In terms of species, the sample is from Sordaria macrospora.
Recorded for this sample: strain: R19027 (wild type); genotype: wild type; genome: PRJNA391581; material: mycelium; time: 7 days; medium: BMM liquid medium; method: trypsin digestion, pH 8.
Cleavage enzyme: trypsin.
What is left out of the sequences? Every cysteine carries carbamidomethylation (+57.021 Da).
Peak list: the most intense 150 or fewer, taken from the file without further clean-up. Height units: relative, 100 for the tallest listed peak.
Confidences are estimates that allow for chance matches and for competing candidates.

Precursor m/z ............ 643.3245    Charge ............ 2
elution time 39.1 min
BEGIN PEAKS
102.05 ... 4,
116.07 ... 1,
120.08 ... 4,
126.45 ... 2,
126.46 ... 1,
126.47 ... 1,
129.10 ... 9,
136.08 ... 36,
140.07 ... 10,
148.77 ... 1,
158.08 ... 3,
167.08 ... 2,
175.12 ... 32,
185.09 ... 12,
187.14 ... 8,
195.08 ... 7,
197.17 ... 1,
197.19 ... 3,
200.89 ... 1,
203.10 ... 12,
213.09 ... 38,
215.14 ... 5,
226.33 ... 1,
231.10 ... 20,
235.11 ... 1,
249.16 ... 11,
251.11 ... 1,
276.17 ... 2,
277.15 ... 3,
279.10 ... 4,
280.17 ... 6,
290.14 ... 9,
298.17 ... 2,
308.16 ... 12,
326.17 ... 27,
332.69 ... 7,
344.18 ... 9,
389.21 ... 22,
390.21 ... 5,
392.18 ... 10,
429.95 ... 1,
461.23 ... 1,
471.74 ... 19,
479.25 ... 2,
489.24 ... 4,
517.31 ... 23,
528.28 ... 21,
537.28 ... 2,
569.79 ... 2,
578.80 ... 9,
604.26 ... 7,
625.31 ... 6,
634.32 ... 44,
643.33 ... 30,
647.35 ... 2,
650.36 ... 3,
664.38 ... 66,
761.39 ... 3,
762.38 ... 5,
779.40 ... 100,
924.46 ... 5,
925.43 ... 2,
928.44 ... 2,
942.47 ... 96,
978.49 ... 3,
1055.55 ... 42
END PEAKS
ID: ETLYDFKVDR
ID confidence: 0.99
Modified residues: none; Molecular formula: C58H88N14O19; Error: -0.4 ppm; Explained intensity: 85%; Protein: inositol-3-phosphate synthase (SMACR_06543, A0A8S8ZXD5); Location: 66-75; Organism: Sordaria macrospora; Observed mass: 1284.634 Da; Residues the ladder does not order: none
Annotation: y(1) 175.12, y(2) 290.14, y(3) 389.21, y(4) 517.31, y(5) 664.38, y(5) 2+ 332.69, y(6) 779.40, y(6) 2+ 390.21, y(7) 942.47, y(7) 2+ 471.74, y(8) 1055.55, y(8) 2+ 528.28, y(9) 2+ 578.80, b(2) 231.10, b(3) 344.18, y(5)-NH3 647.35, y(6)-H2O 761.39, y(6)-NH3 762.38, y(7)-H2O 924.46, y(7)-NH3 925.43, y(9)-H2O 2+ 569.79, b(2)-H2O 213.09, b(3)-H2O 326.17, b(4)-H2O 489.24, b(5)-H2O 604.26, b(8)-H2O 978.49, a(1) 102.05, a(2) 203.10, p-H2O 2+ 634.32, int(TL-CO) 187.14, int(TL) 215.14, int(LY-CO) 249.16, int(FK) 276.17, int(LY) 277.15, int(YD) 279.10, int(LYD) 392.18, immonium F 120.08, immonium Y 136.08